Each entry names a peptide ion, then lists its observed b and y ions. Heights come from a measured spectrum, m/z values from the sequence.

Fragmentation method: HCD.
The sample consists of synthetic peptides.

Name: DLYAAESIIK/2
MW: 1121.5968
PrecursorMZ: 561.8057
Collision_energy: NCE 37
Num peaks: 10
147.113 321 y1
229.118 678 b2
260.197 606 y2
373.281 107 y3
392.182 143 b3
460.313 392 y4
589.356 250 y5
660.393 749 y6
731.430 999 y7
894.493 606 y8

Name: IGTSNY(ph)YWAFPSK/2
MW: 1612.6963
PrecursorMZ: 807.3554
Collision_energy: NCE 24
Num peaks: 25
147.113 40 y1
171.113 50 b2
234.145 40 y2
272.160 80 b3
331.198 999 y3
359.193 20 b4
473.235 20 b5
478.266 320 y4
549.303 180 y5
628.263 40 y9^2
671.779 130 y10^2
716.265 40 b6
722.303 210 y11^2
735.382 150 y6
750.813 130 y12^2
879.328 40 b7
898.446 180 y7
1065.408 40 b8
1136.445 100 b9
1141.475 120 y8
1255.518 180 y9
1283.513 220 b10
1342.550 150 y10
1443.598 20 y11
1500.620 40 y12

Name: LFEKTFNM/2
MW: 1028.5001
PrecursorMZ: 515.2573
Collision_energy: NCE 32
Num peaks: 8
150.058 819 y1
261.160 500 b2
264.101 290 y2
390.202 150 b3
619.345 200 b5
640.312 509 y5
769.355 999 y6
916.423 609 y7

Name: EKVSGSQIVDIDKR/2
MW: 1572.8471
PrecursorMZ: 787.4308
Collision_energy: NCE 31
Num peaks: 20
175.119 272 y1
258.145 45 b2
303.214 999 y2
357.213 91 b3
418.241 68 y3
444.245 114 b4
531.325 204 y4
609.328 91 y11^2
646.352 136 y5
716.357 45 b7
745.420 250 y6
829.441 68 b8
858.504 182 y7
928.510 68 b9
986.563 114 y8
1043.537 159 b10
1073.595 114 y9
1130.616 318 y10
1217.648 522 y11
1271.648 182 b12

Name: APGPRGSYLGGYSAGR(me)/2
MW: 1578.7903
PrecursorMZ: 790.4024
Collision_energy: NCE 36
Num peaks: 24
169.097 120 b2
189.135 819 y1
317.193 80 y3
404.225 90 y4
479.272 110 b5
507.262 110 b11^2
624.310 90 y6
632.309 80 b13^2
677.847 340 y13^2
681.331 559 y7
706.357 320 y14^2
754.884 160 y15^2
786.389 120 b8
794.416 420 y8
899.473 320 b9
956.495 130 b10
957.479 350 y9
1013.516 589 b11
1044.511 320 y10
1101.532 999 y11
1176.580 270 b12
1263.612 120 b13
1334.649 150 b14
1391.670 519 b15

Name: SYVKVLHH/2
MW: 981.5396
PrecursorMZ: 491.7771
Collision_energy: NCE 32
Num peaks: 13
156.077 999 y1
251.103 589 b2
293.136 190 y2
317.195 80 y5^2
350.171 80 b3
366.729 160 y6^2
406.220 160 y3
448.261 80 y7^2
505.288 310 y4
633.383 500 y5
690.419 110 b6
732.452 370 y6
827.477 270 b7

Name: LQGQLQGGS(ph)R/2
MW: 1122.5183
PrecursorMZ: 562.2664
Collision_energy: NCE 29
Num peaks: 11
175.119 90 y1
242.150 789 b2
299.171 190 b3
427.230 170 b4
456.160 210 y4
505.724 80 y9^2
540.314 60 b5
584.219 50 y5
668.373 40 b6
697.303 260 y6
882.383 999 y8

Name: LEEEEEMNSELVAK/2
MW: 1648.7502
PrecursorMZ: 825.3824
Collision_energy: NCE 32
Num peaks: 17
147.113 220 y1
218.150 539 y2
243.134 999 b2
317.218 290 y3
372.177 270 b3
430.302 260 y4
501.219 120 b4
559.345 110 y5
630.262 60 b5
646.377 200 y6
759.304 30 b6
760.420 320 y7
891.460 390 y8
1020.503 280 y9
1149.546 240 y10
1278.588 160 y11
1407.631 180 y12

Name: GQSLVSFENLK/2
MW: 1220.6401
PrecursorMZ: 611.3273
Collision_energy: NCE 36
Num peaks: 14
147.113 150 y1
186.087 979 b2
260.197 160 y2
273.119 480 b3
374.240 460 y3
386.203 40 b4
485.272 110 b5
503.282 260 y4
650.351 270 y5
719.372 50 b7
737.383 999 y6
836.451 689 y7
949.535 160 y8
1036.567 380 y9

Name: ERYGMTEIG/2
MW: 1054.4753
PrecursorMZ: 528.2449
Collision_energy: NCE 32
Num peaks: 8
189.123 150 y2
286.151 20 b2
369.666 10 b6^2
434.187 20 b7^2
506.236 20 b4
637.276 100 b5
738.324 150 b6
867.367 999 b7

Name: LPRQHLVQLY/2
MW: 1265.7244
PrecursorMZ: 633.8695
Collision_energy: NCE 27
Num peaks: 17
182.081 100 y1
295.165 60 y2
316.685 40 b5^2
373.227 140 b6^2
422.761 170 b7^2
423.224 40 y3
486.791 999 b8^2
495.304 20 b4
522.292 20 y4
543.333 519 b9^2
577.327 40 y9^2
632.363 110 b5
745.447 130 b6
772.435 10 y6
844.515 350 b7
972.574 120 b8
1085.658 10 b9

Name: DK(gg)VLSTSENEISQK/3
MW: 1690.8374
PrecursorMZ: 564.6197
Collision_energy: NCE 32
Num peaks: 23
147.113 230 y1
275.171 150 y2
329.182 40 b5^2
358.172 270 b2
359.690 20 y6^2
362.203 999 y3
457.241 500 b3
467.727 20 y8^2
475.287 549 y4
570.325 350 b4
604.330 310 y5
609.286 30 b10^2
657.357 160 b5
718.373 709 y6
758.404 100 b6
845.436 70 b7
847.416 260 y7
934.448 280 y8
974.479 50 b8
1035.495 60 y9
1088.522 30 b9
1122.527 70 y10
1217.564 30 b10

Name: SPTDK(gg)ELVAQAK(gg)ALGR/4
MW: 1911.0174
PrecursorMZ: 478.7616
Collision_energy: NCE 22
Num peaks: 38
175.119 20 y1
185.092 90 b2
232.140 170 y2
286.140 10 b3
322.156 70 b5^2
329.703 90 y5^2
343.205 60 y9^3
345.224 200 y3
365.222 110 y6^2
380.900 80 y10^3
386.677 190 b6^2
401.167 50 b4
416.262 380 y4
443.219 310 b7^2
464.770 999 y8^2
492.753 180 b8^2
499.595 110 b12^3
504.627 60 y12^3
514.304 809 y9^2
523.274 50 b13^3
528.272 70 b9^2
542.969 40 y13^3
560.969 20 b14^3
570.846 340 y10^2
576.651 180 y14^3
592.301 20 b10^2
609.002 60 y15^3
627.820 40 b11^2
635.367 60 y11^2
643.305 30 b5
658.399 70 y5
729.437 140 y6
772.347 130 b6
784.407 30 b13^2
857.495 40 y7
885.431 130 b7
928.532 20 y8
984.500 40 b8

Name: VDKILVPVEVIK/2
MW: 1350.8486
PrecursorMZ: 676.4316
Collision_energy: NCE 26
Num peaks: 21
147.113 50 y1
215.103 20 b2
260.197 50 y2
343.198 280 b3
359.265 40 y3
456.282 569 b4
488.308 30 y4
497.303 20 b9^2
546.837 20 b10^2
569.366 599 b5
626.897 110 y11^2
668.434 340 b6
684.429 829 y6
783.497 490 y7
864.555 10 b8
896.582 999 y8
993.598 40 b9
1009.666 420 y9
1092.666 40 b10
1137.760 20 y10
1205.750 20 b11